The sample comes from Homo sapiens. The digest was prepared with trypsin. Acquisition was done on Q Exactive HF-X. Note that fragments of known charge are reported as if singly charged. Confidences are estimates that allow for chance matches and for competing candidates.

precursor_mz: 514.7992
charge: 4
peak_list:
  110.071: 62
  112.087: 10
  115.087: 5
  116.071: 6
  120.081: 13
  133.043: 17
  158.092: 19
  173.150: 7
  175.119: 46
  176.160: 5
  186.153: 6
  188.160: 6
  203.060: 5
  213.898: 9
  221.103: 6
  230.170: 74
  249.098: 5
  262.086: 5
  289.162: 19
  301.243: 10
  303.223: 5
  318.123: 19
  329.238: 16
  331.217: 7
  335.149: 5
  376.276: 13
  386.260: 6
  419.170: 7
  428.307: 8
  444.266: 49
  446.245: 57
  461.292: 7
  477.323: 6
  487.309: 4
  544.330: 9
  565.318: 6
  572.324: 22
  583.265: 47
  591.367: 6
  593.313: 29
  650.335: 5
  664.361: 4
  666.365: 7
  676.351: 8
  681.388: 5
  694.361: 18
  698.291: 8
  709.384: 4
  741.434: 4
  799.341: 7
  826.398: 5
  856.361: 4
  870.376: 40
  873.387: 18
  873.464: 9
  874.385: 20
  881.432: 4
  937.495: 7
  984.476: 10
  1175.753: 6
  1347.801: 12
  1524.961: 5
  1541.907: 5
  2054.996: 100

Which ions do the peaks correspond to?
376.276 y1 +K[TMT6plex], 477.323 y2 +T, 591.367 y3 +N, 1175.753 y6 +NLK[TMT6plex], 1347.801 y8 +GD, 329.238 b1 +[TMT6plex]-V, 444.266 b2 +D, 572.324 b3 +Q, 709.384 b4 +H, 881.432 b6 +GD, 301.243 a1, 544.330 a3, 681.388 a4, 110.071 H immonium, 230.170 whole tag

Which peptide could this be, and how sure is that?
[TMT6plex]-VDQHGDNLK[TMT6plex]NTK[TMT6plex]
Certainty: firm, 99%
Next best: none

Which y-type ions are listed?
y1, y2, y3, y6 and y8.

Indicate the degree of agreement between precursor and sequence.
With a calculated m/z of 514.7993, the error comes to -0.2 ppm.

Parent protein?
Keratin, type II cytoskeletal 4 (KRT4, P19013), residues 341 to 352.

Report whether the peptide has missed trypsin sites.
1 (after K9).